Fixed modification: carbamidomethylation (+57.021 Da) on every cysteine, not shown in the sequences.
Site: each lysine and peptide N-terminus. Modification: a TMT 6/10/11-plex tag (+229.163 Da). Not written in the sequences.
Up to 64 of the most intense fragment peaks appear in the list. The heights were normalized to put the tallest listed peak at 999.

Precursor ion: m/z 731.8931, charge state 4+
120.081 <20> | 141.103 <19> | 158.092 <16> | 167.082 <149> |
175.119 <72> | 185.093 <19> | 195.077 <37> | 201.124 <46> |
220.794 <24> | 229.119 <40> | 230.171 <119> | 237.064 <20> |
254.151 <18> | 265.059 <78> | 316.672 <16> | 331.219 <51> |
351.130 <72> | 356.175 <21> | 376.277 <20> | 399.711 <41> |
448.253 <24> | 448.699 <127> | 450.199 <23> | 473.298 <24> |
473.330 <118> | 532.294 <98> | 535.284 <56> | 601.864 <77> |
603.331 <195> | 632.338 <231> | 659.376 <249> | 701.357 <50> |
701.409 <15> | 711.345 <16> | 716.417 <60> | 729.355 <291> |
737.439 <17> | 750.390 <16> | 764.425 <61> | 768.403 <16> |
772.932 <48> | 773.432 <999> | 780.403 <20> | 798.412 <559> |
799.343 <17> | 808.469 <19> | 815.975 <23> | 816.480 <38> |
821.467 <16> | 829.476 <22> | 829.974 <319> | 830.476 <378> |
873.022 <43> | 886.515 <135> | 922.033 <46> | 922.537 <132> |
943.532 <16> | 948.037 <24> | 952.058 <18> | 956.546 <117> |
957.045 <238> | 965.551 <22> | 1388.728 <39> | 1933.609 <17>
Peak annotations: 175.119 [y1], 448.253 [y4], 535.284 [y5], 632.338 [y6], 316.672 [y6++], 799.343 [y7], 448.699 [y8++], 331.219 [b1], 532.294 [b3], 603.331 [b4], 716.417 [b5], 601.864 [b7++], 659.376 [b8++], 773.432 [b10++], 829.974 [b11++], 886.515 [b12++], 922.033 [b13++], 965.551 [b14++], 158.092 [y1-NH3], 701.357 [y7-H3PO4], 399.711 [y8-H3PO4++], 764.425 [b10-H2O++], 821.467 [b11-NH3++], 956.546 [b14-H2O++], 957.045 [b14-NH3++], 167.082 [int. PS-H2O], 185.093 [int. PS], 201.124 [int. DL-CO], 229.119 [int. DL], 237.064 [int. PS[+79.9663]-CO], 265.059 [int. PS[+79.9663]], 701.409 [int. KDLD], 230.171 [intact tag], 830.476 [b11++ M+1]
Possible identities: {"TSNALEKDLDLLASVPS[+79.9663]PSSVSR": 0.99}
Modified residues: phosphorylation on S17 | Molecular formula: C117[13C]8H213N30[15N]2O45P | Monoisotopic mass: 2923.5309 Da | Error: +4.2 ppm | Intensity explained: 70% | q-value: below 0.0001 | Protein's organism: Mus musculus | Residues whose order the peaks leave open: S2-N3, E6-K7, L9-D10, S20-S22

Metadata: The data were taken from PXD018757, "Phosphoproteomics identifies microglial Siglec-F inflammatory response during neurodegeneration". Sample organism: Mus musculus. Sample conditions: method: TMT labelled, phosphopeptide enrichment, LC-MS/MS. For digestion, trypsin was used. The peptide ions were fragmented by HCD.